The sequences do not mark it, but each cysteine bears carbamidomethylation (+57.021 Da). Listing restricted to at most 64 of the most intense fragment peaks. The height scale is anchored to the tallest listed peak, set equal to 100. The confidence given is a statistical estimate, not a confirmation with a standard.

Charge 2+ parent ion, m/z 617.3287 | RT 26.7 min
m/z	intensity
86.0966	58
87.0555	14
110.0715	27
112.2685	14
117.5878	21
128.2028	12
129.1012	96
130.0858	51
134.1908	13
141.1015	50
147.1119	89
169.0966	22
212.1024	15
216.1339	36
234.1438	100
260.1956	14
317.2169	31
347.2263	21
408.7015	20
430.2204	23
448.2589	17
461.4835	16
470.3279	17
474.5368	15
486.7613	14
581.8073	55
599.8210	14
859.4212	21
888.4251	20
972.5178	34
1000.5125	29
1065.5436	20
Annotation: y1 +K 147.1119; y2 +S 234.1438; y3 +L 347.2263; y10^2 581.8073; b2 +AP 169.0966; b9 1000.5125; y1-H2O 129.1012; y1-NH3 130.0858; y2-H2O 216.1339; a2 141.1015; a9 972.5178; PN internal 212.1024; immonium L/I 86.0966; immonium N 87.0555
Best hit: APNSDRFVLSK
ID confidence: 99%
Close rivals: none
Mods: none
Monoisotopic mass: 1232.6513 Da
Precursor error: -6.9 ppm
Intensity explained: 67%
Bond coverage: 5 of 10
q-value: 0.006
Protein match: Transketolase (Tktl, A0A0K2GG43)

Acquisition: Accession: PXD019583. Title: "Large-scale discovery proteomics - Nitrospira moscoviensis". organism=Nitrospira moscoviensis. Conditions of this sample: run type: fraction series; strain: M-1; genome: NZ_CP011801.1; material: cells; medium: NOB mineral salts medium with nitrite; setting: membrane bioreactor, steady state; extract: soluble protein fraction, high pH reversed-phase fractionated; fraction: high pH fraction 4. Digestion: trypsin. The mass spectrometer used for acquisition was Q Exactive.